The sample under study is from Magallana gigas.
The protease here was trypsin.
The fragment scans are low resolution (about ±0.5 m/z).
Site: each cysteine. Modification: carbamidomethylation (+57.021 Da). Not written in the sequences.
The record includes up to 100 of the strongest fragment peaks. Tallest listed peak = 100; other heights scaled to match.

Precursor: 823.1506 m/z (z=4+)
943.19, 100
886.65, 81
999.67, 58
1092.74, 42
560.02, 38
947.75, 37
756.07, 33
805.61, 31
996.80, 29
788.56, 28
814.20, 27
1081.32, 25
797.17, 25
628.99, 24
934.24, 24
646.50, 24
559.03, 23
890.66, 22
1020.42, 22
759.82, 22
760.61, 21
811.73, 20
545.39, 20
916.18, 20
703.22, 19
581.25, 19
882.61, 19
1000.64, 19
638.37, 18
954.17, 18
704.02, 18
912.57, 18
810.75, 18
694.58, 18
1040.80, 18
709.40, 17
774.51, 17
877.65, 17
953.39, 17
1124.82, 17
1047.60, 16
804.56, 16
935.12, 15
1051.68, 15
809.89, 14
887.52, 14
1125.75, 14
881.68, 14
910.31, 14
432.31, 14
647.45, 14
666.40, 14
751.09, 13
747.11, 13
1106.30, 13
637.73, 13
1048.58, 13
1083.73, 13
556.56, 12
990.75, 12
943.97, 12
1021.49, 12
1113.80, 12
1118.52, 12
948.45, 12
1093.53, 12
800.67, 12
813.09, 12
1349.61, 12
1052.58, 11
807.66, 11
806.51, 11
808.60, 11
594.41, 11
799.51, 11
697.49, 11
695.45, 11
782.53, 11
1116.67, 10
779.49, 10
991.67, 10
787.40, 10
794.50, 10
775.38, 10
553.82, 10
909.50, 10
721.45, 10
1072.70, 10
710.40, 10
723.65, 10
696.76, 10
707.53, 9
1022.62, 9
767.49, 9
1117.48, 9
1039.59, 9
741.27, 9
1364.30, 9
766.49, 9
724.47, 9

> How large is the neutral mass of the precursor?
The value is 3288.573 Da, the product of (m/z − 1.00728) and 4.

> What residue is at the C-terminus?
It is arginine (R).

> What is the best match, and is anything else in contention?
{"EADRVLDNESYLLNM[Oxidation]PHGLPSFETIEAGR": "very high"}

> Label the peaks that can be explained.
y17²⁺ (943.19); y16²⁺ (886.65); y18²⁺ (999.67); b19²⁺ (1092.74); y14²⁺ (756.07); y19²⁺ (1081.32); y6 (646.50); b15²⁺ (890.66); y5 (545.39); y20²⁺ (1124.82); y4 (432.31); b7 (799.51)

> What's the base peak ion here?
The peak at m/z 943.19 comes from y17²⁺, that is, the last 17 residues (LNMPHGLPSFETIEAGR), charge 2+.

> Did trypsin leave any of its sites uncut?
Yes, 1: after R4.

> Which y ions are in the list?
y4, y5, y6, y14, y16, y17, y18, y19 and y20.

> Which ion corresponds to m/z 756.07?
mz=756.07; ion=y14²⁺; description=the last 14 residues (PHGLPSFETIEAGR), charge 2+